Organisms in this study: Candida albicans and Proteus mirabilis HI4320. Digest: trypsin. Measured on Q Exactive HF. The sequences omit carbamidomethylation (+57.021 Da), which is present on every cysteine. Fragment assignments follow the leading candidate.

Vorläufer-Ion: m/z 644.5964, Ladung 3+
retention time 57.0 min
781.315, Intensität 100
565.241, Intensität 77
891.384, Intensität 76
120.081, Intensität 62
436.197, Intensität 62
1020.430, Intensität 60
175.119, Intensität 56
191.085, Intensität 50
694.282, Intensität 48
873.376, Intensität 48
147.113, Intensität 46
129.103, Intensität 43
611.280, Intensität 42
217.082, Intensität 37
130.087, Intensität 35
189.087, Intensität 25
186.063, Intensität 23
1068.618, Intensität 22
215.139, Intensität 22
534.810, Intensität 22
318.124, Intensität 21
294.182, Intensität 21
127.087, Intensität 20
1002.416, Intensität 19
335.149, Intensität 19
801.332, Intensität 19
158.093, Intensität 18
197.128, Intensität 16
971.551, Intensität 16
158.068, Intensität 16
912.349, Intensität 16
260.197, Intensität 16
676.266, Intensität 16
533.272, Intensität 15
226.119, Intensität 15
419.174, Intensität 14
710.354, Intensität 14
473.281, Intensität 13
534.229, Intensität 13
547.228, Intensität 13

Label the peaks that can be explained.
y1 +R at 175.12; y2 +C at 335.15; y3 +T at 436.20; y4 +E at 565.24; y5 +E at 694.28; y6 +S at 781.32; y7 +M at 912.35; b7 at 891.38; b8 +E at 1020.43; y1-NH3 at 158.09; y2-NH3 at 318.12; y3-NH3 at 419.17; y4-H2O at 547.23; y5-H2O at 676.27; b5-H2O at 611.28; b7-H2O at 873.38; b8-H2O at 1002.42; a2 at 215.14; int. SE-CO at 189.09; int. SE at 217.08; int. DRDF at 534.23; imm(F) at 120.08

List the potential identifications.
ELDRDFDEMSEETCR (0.99)

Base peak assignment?
The ion observed at m/z 781.315 is y6. It represents the last 6 residues (SEETCR), charge 1+.

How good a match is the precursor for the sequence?
theoretical_mz=644.5964; error=0.0 ppm.

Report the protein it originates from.
UPF0304 protein PMI1769 (PMI1769, B4EZD7, Proteus mirabilis), residues 47 to 61.